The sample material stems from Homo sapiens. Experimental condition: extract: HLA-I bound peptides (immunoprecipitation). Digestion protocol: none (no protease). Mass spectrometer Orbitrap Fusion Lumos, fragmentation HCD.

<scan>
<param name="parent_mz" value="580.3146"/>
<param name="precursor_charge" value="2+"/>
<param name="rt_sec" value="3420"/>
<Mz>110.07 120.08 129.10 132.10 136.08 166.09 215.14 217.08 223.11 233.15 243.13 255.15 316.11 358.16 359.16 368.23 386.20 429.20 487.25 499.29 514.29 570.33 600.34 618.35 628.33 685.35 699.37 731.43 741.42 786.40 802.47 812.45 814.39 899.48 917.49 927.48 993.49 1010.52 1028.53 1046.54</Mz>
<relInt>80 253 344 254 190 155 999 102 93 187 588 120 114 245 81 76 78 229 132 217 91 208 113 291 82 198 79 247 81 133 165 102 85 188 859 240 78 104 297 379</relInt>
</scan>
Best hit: IEDALKAADTI, probability 99%
Formula: C50H86N12O19 | Backbone bonds with an ion: 9 of 10 | Protein match: Carbamoyl-phosphate synthase [ammonia], mitochondrial (CPS1, P31327) | Location: 570-580 | Protein's organism: Homo sapiens | Neutral mass: 1158.615 Da | Order not shown by the fragments: K6-A7
Explained peaks:
132.10 → y1+
233.15 → y2+
618.35 → y6+
731.43 → y7+
802.47 → y8+
917.49 → y9+
1046.54 → y10+
243.13 → b2+
358.16 → b3+
429.20 → b4+
741.42 → b7+
812.45 → b8+
927.48 → b9+
1028.53 → b10+
600.34 → y6-H2O+
899.48 → y9-H2O+
1010.52 → b10-H2O+
215.14 → a2+
217.08 → internal DT
316.11 → internal EDA
359.16 → internal AADT
386.20 → internal KAAD